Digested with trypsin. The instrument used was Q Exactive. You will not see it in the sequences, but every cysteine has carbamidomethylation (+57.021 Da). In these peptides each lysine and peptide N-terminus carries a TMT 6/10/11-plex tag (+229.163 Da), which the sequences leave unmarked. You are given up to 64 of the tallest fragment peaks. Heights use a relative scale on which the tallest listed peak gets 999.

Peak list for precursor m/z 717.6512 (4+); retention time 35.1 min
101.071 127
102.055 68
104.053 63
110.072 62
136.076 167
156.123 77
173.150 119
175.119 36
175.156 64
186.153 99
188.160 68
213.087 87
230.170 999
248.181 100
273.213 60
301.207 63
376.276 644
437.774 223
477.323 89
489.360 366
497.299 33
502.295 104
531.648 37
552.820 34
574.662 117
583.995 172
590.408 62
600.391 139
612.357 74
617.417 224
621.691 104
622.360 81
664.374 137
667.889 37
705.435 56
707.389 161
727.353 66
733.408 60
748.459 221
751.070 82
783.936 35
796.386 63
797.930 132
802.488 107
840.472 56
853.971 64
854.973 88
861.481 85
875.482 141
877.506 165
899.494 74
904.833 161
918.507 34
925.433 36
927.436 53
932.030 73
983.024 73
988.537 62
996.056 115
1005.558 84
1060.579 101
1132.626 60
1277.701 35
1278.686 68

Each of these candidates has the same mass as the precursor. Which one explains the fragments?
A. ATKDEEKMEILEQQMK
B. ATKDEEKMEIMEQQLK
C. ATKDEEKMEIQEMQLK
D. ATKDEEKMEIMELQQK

Candidate C. Matched ions (b and y): 12 for A, 15 for B, 20 for C and 12 for D.

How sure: 0.99
Peak annotations: imm. Q (101.071); imm. E (102.055); imm. M (104.053); tag ion (230.170); a1 (273.213); b1 (301.207); y1 (376.276); b4(2+) (437.774); y2 (489.360); b7(3+) (497.299); b5(2+) (502.295); b9(3+) (583.995); y3-NH3 (600.391); y3 (617.417); b10(3+) (621.691); b11(3+) (664.374); b12(3+) (707.389); y4 (748.459); b13(3+) (751.070); b9(2+) (875.482); y5 (877.506); b10(2+) (932.030); y6-NH3 (988.537); b11(2+) (996.056); y6 (1005.558); b12(2+) (1060.579); b6 (1132.626)
Likely also present: MNYSAEQEYPDLTK, 3+, precursor 716.36. Ions: y2 (477.323); y3 (590.408); y4 (705.435); b5 (796.386); y5 (802.488); b6 (925.433)